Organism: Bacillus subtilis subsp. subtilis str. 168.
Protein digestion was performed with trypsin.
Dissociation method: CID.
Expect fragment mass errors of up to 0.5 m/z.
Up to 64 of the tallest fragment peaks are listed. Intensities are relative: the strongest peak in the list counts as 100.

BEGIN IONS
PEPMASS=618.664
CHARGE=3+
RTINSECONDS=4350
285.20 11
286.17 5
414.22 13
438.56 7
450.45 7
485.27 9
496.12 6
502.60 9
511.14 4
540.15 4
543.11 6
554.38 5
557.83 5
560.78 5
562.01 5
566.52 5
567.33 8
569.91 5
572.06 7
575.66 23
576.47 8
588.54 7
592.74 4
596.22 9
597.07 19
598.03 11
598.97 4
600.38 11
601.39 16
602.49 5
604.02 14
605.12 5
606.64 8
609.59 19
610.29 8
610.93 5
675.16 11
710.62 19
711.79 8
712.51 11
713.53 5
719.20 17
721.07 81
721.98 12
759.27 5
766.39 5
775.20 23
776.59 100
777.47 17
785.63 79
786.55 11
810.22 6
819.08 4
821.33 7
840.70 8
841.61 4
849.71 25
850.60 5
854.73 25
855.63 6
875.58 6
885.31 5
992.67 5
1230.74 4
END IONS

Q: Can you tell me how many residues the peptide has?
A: Length: 14 residues.

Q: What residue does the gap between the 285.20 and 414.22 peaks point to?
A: A difference of 129.02 is observed; it matches glutamate (E), residue mass 129.04.

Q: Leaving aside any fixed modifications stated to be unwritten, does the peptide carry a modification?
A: Yes. Modification entry: carbamidomethylation on the N-terminus.

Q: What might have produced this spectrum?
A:
#1 (cam)-VKEPLPEEYVYFRK (probable)

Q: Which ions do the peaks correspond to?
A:
450.45	y3
712.51	y5
875.58	y6
502.60	y7^2+
567.33	y8^2+
1230.74	y9
721.07	y11^2+
785.63	y12^2+
849.71	y13^2+
285.20	b2
414.22	b3
511.14	b4
572.06	b9^2+
776.59	b12^2+
854.73	b13^2+
596.22	y4-17 or a5
713.53	y5 M+1

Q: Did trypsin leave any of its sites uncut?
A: 2; cleavage was missed after K2 and R13.